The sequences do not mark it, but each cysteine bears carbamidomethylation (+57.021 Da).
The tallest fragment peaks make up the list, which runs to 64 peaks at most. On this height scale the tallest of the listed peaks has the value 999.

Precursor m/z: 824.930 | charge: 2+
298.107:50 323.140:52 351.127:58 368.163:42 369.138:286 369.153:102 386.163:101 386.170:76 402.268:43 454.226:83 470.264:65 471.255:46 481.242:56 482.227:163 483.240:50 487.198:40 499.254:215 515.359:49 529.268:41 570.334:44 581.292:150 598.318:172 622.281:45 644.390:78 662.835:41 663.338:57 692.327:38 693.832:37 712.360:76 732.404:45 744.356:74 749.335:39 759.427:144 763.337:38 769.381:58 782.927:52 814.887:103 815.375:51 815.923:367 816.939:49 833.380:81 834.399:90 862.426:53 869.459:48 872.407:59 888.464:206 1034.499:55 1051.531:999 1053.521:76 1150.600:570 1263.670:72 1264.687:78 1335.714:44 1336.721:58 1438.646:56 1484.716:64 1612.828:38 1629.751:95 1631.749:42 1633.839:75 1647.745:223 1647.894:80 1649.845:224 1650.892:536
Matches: {"QGEALVYEDELIAAK": 0.99}
Modified residues: none | Chemical formula: C73H117N17O26 | Bond coverage: 8 of 14 | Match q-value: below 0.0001
Fragment ions:
402.268: y4
515.359: y5
644.390: y6
759.427: y7
888.464: y8
1051.531: y9
1150.600: y10
1263.670: y11
386.170: b4
499.254: b5
598.318: b6
1034.499: y9-NH3
298.107: b3-NH3
368.163: b4-H2O
369.138: b4-NH3
481.242: b5-H2O
482.227: b5-NH3
581.292: b6-NH3
744.356: b7-NH3
872.407: b8-H2O
1484.716: b14-H2O
471.255: a5
815.923: prec-H2O²⁺

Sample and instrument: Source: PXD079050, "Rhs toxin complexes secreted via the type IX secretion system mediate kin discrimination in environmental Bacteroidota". Sample organism: Chryseobacterium nematophagum. Sample details: material: culture supernatant (secreted proteins); time: overnight culture; extract: TCA precipitation. Proteins were subjected to digestion with trypsin. Acquisition instrument: timsTOF HT.